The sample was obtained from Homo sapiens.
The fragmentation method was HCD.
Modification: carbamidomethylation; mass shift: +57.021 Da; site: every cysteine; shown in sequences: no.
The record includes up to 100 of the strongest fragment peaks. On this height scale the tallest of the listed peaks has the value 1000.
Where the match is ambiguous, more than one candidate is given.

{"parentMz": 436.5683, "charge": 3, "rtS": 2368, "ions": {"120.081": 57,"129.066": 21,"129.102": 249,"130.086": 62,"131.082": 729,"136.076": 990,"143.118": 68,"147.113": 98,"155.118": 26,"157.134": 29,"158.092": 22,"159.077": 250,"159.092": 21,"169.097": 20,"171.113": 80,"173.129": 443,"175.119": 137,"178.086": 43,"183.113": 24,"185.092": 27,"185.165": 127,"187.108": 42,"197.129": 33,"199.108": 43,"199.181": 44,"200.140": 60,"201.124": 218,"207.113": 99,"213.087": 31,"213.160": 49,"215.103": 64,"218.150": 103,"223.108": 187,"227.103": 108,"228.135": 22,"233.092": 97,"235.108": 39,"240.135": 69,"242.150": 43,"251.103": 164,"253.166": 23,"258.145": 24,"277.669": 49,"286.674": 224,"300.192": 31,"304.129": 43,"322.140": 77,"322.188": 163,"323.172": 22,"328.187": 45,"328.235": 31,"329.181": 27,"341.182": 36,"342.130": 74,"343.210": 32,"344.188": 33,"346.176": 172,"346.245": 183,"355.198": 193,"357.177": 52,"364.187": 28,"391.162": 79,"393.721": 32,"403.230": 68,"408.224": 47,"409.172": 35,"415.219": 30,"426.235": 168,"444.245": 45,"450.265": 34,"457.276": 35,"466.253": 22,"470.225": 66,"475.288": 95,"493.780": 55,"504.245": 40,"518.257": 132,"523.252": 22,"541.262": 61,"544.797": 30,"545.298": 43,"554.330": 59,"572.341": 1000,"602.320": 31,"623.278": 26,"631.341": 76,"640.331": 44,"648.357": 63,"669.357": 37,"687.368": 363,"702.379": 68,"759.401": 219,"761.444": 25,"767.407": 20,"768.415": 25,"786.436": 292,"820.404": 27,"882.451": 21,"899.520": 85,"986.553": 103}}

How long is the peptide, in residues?
The peptide has 12 residues.

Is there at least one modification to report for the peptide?
None to report.

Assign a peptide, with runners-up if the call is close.
SAYSLVDPEKAK
Estimated confidence: 99%

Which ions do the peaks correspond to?
y1 at 147.113 | y2 at 218.150 | y3 at 346.245 | y4 at 475.288 | y5 at 572.341 | y5++ at 286.674 | y6 at 687.368 | y6++ at 344.188 | y7 at 786.436 | y7++ at 393.721 | y8 at 899.520 | y8++ at 450.265 | y9 at 986.553 | y9++ at 493.780 | b2 at 159.077 | b3 at 322.140 | b4 at 409.172 | y1-H2O at 129.102 | y1-NH3 at 130.086 | y2-H2O at 200.140 | y2-NH3 at 201.124 | y3-H2O at 328.235 | y4-H2O at 457.276 | y5-H2O at 554.330 | y5-H2O++ at 277.669 | y6-H2O at 669.357 | y11-NH3++ at 602.320 | b3-H2O at 304.129 | b4-H2O at 391.162 | b5-H2O at 504.245 | a2 at 131.082 | int. DP-CO at 185.092 | int. LV-CO at 185.165 | int. VD-CO at 187.108 | int. PE-CO at 199.108 | int. AY-CO at 207.113 | int. DP at 213.087 | int. LV at 213.160 | int. VD at 215.103 | int. YS-CO at 223.108 | int. PE at 227.103 | int. YS-H2O at 233.092 | int. AY at 235.108 | int. EK-H2O at 240.135 | int. YS at 251.103 | int. EK at 258.145 | int. SLV at 300.192 | int. LVD at 328.187 | int. EKA at 329.181 | int. DPE at 342.130 | int. YSL-H2O at 346.176 | int. PEK at 355.198 | int. YSL at 364.187 | int. SLVD at 415.219 | int. PEKA at 426.235 | int. DPEK at 470.225 | imm(Y) at 136.076

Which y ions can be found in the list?
y1, y2, y3, y4, y5, y6, y7, y8 and y9.